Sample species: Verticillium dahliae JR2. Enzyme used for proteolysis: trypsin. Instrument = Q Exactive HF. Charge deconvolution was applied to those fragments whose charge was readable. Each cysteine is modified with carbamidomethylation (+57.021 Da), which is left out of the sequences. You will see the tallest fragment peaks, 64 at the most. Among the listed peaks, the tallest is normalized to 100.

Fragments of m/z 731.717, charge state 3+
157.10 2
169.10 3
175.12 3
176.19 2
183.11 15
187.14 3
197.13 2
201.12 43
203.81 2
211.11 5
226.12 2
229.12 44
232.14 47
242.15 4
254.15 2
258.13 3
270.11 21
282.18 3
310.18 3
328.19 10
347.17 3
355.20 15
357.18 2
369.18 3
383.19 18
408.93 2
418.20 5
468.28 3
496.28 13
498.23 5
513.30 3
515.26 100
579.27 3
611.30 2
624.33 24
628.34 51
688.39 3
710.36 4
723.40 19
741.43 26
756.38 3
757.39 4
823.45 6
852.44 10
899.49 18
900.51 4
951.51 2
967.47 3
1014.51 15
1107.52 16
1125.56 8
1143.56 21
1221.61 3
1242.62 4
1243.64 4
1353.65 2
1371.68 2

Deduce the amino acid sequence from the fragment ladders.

Neutral precursor mass: 2192.129 Da, from m/z 731.717 at charge 3+.

y-ion series, C-terminus onward, starting at 19.018 (water plus a proton):
y1 175.12: +156.10 = R
y2 232.14: +57.02 = G
y3 347.17: +115.03 = D
y4 418.20: +71.03 = A
y5 515.26: +97.06 = P
y6 628.34: +113.08 = L/I
y7 741.43: +113.09 = L/I
y9 899.49: +158.06 = a gap consistent with A + S, or G + T
y10 1014.51: +115.02 = D
y11 1143.56: +129.05 = E
y12 1242.62: +99.06 = V
From the final y ion to the whole peptide (MH+): 950.52 = a gap of unknown composition

b ions read from the N-terminal end; the starting point is a proton (1.007):
b2 229.12: +228.11 = a gap consistent with D + L/I, or E + V, or M + P
b3 328.19: +99.07 = V
b 710.36: +382.17 = a gap of unknown composition
b 823.45: +113.09 = L/I
b 951.51: +128.06 = Q

Reading, N- to C-terminus: {228.11}V{382.17}LQVED{158.06}LLPADGR (unresolved stretches are given as masses). L is written for L/I.

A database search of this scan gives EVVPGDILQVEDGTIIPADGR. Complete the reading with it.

228.11 = EV (calculated 228.111)
382.17 = PGDI (calculated 382.185)
158.06 = GT (calculated 158.069)
Its calculated mass is 2192.132 Da, and the precursor gives 2192.129.

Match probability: 0.99
Fragment assignments: internal PA 169.10; y1 175.12; internal VP 197.13; a2 201.12; b2-H2O 211.11; b2 229.12; y2 232.14; internal LQ 242.15; internal VPG 254.15; y5²⁺ 258.13; internal PGD 270.11; internal IPA 282.18; b3-H2O 310.18; b3 328.19; y3 347.17; internal QVE 357.18; internal VPGD 369.18; internal PGDI 383.19; y4 418.20; internal PGDIL 496.28; y5-NH3 498.23; y5 515.26; b6-H2O 579.27; y6-NH3 611.30; internal PGDILQ 624.33; y6 628.34; b7 710.36; y7-H2O 723.40; y7 741.43; b8 823.45; y9 899.49; b9 951.51; y10 1014.51; y11-H2O 1125.56; y11 1143.56; y12 1242.62; y13-NH3 1353.65